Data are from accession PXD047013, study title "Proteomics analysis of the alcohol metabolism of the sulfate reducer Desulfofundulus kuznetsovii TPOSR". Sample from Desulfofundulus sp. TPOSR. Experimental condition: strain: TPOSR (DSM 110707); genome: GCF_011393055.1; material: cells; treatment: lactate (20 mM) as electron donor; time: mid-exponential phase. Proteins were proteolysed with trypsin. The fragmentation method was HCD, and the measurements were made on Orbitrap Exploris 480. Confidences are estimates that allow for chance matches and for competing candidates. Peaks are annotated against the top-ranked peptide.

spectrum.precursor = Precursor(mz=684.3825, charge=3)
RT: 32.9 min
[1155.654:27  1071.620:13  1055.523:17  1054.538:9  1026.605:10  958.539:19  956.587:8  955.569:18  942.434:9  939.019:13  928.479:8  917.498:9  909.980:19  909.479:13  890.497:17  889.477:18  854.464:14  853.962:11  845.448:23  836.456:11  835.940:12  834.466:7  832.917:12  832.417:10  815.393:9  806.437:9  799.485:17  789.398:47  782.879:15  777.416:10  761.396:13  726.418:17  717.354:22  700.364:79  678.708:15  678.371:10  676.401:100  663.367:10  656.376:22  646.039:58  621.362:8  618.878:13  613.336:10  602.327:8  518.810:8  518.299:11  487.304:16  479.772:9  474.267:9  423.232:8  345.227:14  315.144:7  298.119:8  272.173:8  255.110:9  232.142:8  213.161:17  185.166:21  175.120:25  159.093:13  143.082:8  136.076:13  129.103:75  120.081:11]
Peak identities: 175.120: y_1 +R; 345.227: y_3 +AV; 474.267: y_4 +E; 700.364: y_6 +PE; 815.393: y_7 +D; 928.479: y_8 +I; 663.367: y_12++; 777.416: y_14++ +VE; 890.497: y_16++ +LI; 646.039: y_17+++ +R; 726.418: b_6; 618.878: b_11++; 853.962: b_15++; 889.477: b_16++ +A; 939.019: b_17++ +V; 255.110: b_2-NH3; 845.448: b_15-NH3++; 678.708: prec-NH3+++; 854.464: b_15++ isotope
Proposed sequence: DRLIVEIAGRIDPEEAVR - 0.99
Modifications: none; Theoretical neutral mass: 2050.1171 Da; Mass error: +4.2 ppm; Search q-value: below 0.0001; Measured neutral mass: 2050.126 Da; Order taken from the database: V5-E6, I7-R10, P13-E14
Apparently also in the isolation window: RPDGSYIKFDENAAVIIKDDKSPR [z=4] - 272.173: y_2; 487.304: y_4; 602.327: y_5; 717.354: y_6; 789.398: b_7; 958.539: y_8; 1071.620: y_9